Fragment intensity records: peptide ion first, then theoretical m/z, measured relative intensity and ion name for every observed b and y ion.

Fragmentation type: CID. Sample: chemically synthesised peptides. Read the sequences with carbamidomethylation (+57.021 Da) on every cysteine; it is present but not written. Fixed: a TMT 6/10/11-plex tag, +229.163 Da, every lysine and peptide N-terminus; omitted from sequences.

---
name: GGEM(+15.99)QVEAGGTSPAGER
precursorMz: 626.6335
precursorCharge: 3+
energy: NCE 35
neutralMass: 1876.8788
peaks:
- mz: 529.273
  i: 1.000
  ion: "y5"
- mz: 831.396
  i: 0.569
  ion: "y9"
- mz: 616.305
  i: 0.554
  ion: "y6"
- mz: 748.350
  i: 0.477
  ion: "b5"
- mz: 774.374
  i: 0.462
  ion: "y8"
- mz: 847.418
  i: 0.323
  ion: "b6"
- mz: 620.291
  i: 0.292
  ion: "b4"
- mz: 717.353
  i: 0.262
  ion: "y7"
- mz: 473.256
  i: 0.200
  ion: "b3"
- mz: 976.461
  i: 0.200
  ion: "b7"
- mz: 451.720
  i: 0.169
  ion: "y10++"
- mz: 516.241
  i: 0.138
  ion: "y11++"
- mz: 902.433
  i: 0.138
  ion: "y10"
- mz: 361.183
  i: 0.108
  ion: "y3"
- mz: 1047.498
  i: 0.108
  ion: "b8"
- mz: 1031.475
  i: 0.092
  ion: "y11"
- mz: 416.201
  i: 0.062
  ion: "y9++"
- mz: 703.322
  i: 0.062
  ion: "y14++"
- mz: 1104.519
  i: 0.062
  ion: "b9"
- mz: 565.775
  i: 0.046
  ion: "y12++"
- mz: 767.844
  i: 0.046
  ion: "y15++"
- mz: 287.192
  i: 0.031
  ion: "b1"
- mz: 304.162
  i: 0.031
  ion: "y2"
- mz: 432.220
  i: 0.031
  ion: "y4"
- mz: 216.614
  i: 0.015
  ion: "y4++"
- mz: 344.213
  i: 0.015
  ion: "b2"
- mz: 359.180
  i: 0.015
  ion: "y7++"

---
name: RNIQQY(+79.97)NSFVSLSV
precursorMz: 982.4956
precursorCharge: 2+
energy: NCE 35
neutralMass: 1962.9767
peaks:
- mz: 780.382
  i: 1.000
  ion: "b10++"
- mz: 923.956
  i: 0.270
  ion: "b13++"
- mz: 730.848
  i: 0.250
  ion: "b9++"
- mz: 823.898
  i: 0.160
  ion: "b11++"
- mz: 880.440
  i: 0.150
  ion: "b12++"
- mz: 613.398
  i: 0.120
  ion: "b3"
- mz: 741.457
  i: 0.100
  ion: "b4"
- mz: 657.314
  i: 0.090
  ion: "b8++"
- mz: 869.515
  i: 0.080
  ion: "b5"
- mz: 1559.757
  i: 0.060
  ion: "b10"
- mz: 1226.588
  i: 0.050
  ion: "b7"
- mz: 1460.688
  i: 0.050
  ion: "b9"
- mz: 1112.545
  i: 0.040
  ion: "b6"
- mz: 500.314
  i: 0.030
  ion: "b2"
- mz: 386.271
  i: 0.020
  ion: "b1"
- mz: 852.446
  i: 0.020
  ion: "y8"
- mz: 1313.620
  i: 0.020
  ion: "b8"
- mz: 738.403
  i: 0.010
  ion: "y7"
- mz: 1095.476
  i: 0.010
  ion: "y9"
- mz: 1223.534
  i: 0.010
  ion: "y10"
- mz: 1351.593
  i: 0.010
  ion: "y11"

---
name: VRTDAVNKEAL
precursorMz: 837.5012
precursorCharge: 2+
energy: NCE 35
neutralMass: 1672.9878
peaks:
- mz: 701.414
  i: 1.000
  ion: "b4"
- mz: 736.435
  i: 1.000
  ion: "b9++"
- mz: 973.588
  i: 0.920
  ion: "y7"
- mz: 772.451
  i: 0.760
  ion: "b5"
- mz: 671.914
  i: 0.130
  ion: "b8++"
- mz: 689.440
  i: 0.110
  ion: "y4"
- mz: 803.482
  i: 0.110
  ion: "y5"
- mz: 1189.663
  i: 0.080
  ion: "y9"
- mz: 985.563
  i: 0.060
  ion: "b7"
- mz: 1088.615
  i: 0.060
  ion: "y8"
- mz: 485.340
  i: 0.050
  ion: "b2"
- mz: 673.385
  i: 0.050
  ion: "y10++"
- mz: 871.520
  i: 0.050
  ion: "b6"
- mz: 902.551
  i: 0.040
  ion: "y6"
- mz: 329.239
  i: 0.030
  ion: "b1"
- mz: 586.387
  i: 0.020
  ion: "b3"
- mz: 1345.764
  i: 0.010
  ion: "y10"